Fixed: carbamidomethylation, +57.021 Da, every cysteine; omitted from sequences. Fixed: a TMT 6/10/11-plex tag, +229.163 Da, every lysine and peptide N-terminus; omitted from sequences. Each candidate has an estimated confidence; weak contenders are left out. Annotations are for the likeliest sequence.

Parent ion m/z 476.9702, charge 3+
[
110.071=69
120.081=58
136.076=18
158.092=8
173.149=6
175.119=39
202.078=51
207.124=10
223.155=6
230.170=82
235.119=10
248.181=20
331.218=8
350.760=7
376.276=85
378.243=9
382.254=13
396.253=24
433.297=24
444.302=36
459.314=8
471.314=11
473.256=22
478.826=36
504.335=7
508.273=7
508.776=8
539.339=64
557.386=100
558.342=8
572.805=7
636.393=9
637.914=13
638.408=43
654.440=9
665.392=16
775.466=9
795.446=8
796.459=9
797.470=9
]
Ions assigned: y1+ at 376.276, y2+ at 539.339, y3+ at 638.408, y4+ at 775.466, b1+ at 331.218, b2+ at 444.302, b3+ at 557.386, b4+ at 654.440, b5++ at 396.253, internal-PH-CO at 207.124, internal-PH at 235.119, immonium H at 110.071, immonium Y at 136.076, intact tag at 230.170
Call: TLLPHVYK
Est. probability: 99%
Competing matches: none found
PTMs: only the fixed ones
Calculated monoisotopic mass: 1427.8906 Da
Precursor mass error: -1.3 ppm
Bond coverage: 7 of 7
Protein: DUF4595 domain-containing protein (EU348_17445, A0A411DR71)
Measured neutral mass: 1427.889 Da
Cleavage: one end was not made by the enzyme
Order not shown by the fragments: none

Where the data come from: Source species: Chryseobacterium sp. P567. Experimental condition: strain: WX1; material: cells; time: 24 h; medium: doxycycline degradation medium. Digest: trypsin. Spectra from Orbitrap Exploris 480, fragmentation method HCD.